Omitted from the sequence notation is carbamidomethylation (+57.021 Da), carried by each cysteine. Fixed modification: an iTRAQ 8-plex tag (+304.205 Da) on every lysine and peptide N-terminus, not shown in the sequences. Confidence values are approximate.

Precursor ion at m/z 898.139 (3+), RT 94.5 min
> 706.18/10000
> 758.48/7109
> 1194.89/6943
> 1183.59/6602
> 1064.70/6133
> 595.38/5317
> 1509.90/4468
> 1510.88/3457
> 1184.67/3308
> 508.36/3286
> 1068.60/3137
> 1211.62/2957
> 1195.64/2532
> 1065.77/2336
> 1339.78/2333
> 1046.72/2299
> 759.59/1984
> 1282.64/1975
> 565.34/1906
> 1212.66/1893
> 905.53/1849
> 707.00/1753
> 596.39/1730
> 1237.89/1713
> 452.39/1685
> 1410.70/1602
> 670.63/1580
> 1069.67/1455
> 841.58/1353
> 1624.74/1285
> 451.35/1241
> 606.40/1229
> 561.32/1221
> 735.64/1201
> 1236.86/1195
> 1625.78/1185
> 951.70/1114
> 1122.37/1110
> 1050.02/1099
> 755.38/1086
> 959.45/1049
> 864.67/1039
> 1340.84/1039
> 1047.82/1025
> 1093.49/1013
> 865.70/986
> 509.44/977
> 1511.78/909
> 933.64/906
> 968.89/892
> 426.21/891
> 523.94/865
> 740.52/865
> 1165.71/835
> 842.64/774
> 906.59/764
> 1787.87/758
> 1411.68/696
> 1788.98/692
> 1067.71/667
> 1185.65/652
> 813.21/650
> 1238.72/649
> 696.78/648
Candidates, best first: {"FIGLESIFQAVDYM(ox)YSGK": 0.99}
Formula: C111[13C]14H190N26[15N]2O35S
Monoisotopic mass: 2691.4080 Da
Explained intensity: 75%
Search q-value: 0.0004
Protein: 15-oxoprostaglandin 13-reductase (Ptgr3, D4A264)
Neutral mass: 2691.395 Da
Order not fixed by the main ion series: G3-L4, I7-F8
What each peak is:
> 706.18/10000 "b_10^2"
> 758.48/7109 "y_4"
> 1194.89/6943 "n/a"
> 1183.59/6602 "y_7"
> 1064.70/6133 "b_7 or y_16^2"
> 595.38/5317 "y_3"
> 1509.90/4468 "b_11"
> 1510.88/3457 "b_11 iso1"
> 1184.67/3308 "y_7 iso1"
> 508.36/3286 "y_2"
> 1068.60/3137 "y_6"
> 1211.62/2957 "b_8"
> 1195.64/2532 "n/a"
> 1065.77/2336 "n/a"
> 1339.78/2333 "b_9"
> 1046.72/2299 "b_7-H2O"
> 759.59/1984 "y_4 iso1"
> 1282.64/1975 "y_8"
> 565.34/1906 "b_2"
> 1212.66/1893 "b_8 iso1"
> 905.53/1849 "y_5"
> 707.00/1753 "n/a"
> 596.39/1730 "y_3 iso1"
> 1237.89/1713 "n/a"
> 452.39/1685 "b_1"
> 1410.70/1602 "b_10"
> 670.63/1580 "b_9^2"
> 1069.67/1455 "y_6 iso1"
> 841.58/1353 "n/a"
> 1624.74/1285 "n/a"
> 451.35/1241 "y_1"
> 606.40/1229 "b_8^2"
> 561.32/1221 "n/a"
> 735.64/1201 "b_4"
> 1236.86/1195 "n/a"
> 1625.78/1185 "n/a"
> 951.70/1114 "b_6"
> 1122.37/1110 "n/a"
> 1050.02/1099 "b_15^2"
> 755.38/1086 "b_11^2"
> 959.45/1049 "n/a"
> 864.67/1039 "b_5"
> 1340.84/1039 "b_9 iso1"
> 1047.82/1025 "b_7-H2O iso1"
> 1093.49/1013 "b_16^2"
> 865.70/986 "n/a"
> 509.44/977 "y_2 iso1"
> 1511.78/909 "n/a"
> 933.64/906 "b_6-H2O"
> 968.89/892 "n/a"
> 426.21/891 "n/a"
> 523.94/865 "n/a"
> 740.52/865 "y_4-H2O"
> 1165.71/835 "n/a"
> 842.64/774 "n/a"
> 906.59/764 "y_5 iso1"
> 1787.87/758 "b_13"
> 1411.68/696 "b_10 iso1"
> 1788.98/692 "b_13 iso1"
> 1067.71/667 "n/a"
> 1185.65/652 "n/a"
> 813.21/650 "b_12^2"
> 1238.72/649 "n/a"
> 696.78/648 "b_10-H2O^2"

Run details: Taxon: Rattus rattus. Sample details: material: INS-1E insulinoma cells; strain: INS-1E. For digestion, trypsin was used. Spectra were recorded on LTQ Orbitrap Velos using CID fragmentation. Low-resolution MS/MS; allow 0.5 m/z on fragment masses.